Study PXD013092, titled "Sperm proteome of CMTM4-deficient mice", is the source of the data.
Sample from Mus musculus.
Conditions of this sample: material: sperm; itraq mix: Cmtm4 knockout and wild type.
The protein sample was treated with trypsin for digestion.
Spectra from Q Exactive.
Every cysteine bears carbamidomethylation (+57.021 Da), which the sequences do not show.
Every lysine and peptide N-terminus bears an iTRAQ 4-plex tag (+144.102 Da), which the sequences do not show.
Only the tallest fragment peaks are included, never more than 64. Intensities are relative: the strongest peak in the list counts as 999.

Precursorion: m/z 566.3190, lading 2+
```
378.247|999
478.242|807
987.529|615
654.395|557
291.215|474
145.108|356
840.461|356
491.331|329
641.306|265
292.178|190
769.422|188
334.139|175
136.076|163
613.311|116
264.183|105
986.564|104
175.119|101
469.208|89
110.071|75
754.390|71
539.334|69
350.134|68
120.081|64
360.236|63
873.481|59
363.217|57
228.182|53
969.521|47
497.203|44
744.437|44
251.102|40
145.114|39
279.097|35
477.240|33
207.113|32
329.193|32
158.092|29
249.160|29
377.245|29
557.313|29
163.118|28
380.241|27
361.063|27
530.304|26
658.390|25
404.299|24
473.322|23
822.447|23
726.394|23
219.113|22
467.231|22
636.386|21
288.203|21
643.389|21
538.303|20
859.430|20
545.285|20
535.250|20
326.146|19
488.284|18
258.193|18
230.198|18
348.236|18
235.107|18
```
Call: FADYISK
Conf.: very high
Modified residues: only the fixed ones
Elemental formula: C48[13C]6H82N10[15N]2O14
Calculated mass: 1130.6215 Da
Precursor mass error: +1.7 ppm
Backbone bonds with an ion: 6 of 6
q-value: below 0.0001
Species: Mus musculus
Residues the ladder does not order: none
Peak annotations:
- immonium F, 120.081
- immonium Y, 136.076
- cleaved tag, 145.108
- int. DY-CO, 251.102
- a1+, 264.183
- int. DY, 279.097
- y1+, 291.215
- b1+, 292.178
- int. ADY, 350.134
- y2-H2O+, 360.236
- b2+, 363.217
- y2+, 378.247
- y3-H2O+, 473.322
- b3+, 478.242
- y3+, 491.331
- precursor-H2O++, 557.313
- a4+, 613.311
- y4-H2O+, 636.386
- b4+, 641.306
- y4+, 654.395
- a5+, 726.394
- b5+, 754.390
- y5+, 769.422
- y6-H2O+, 822.447
- y6+, 840.461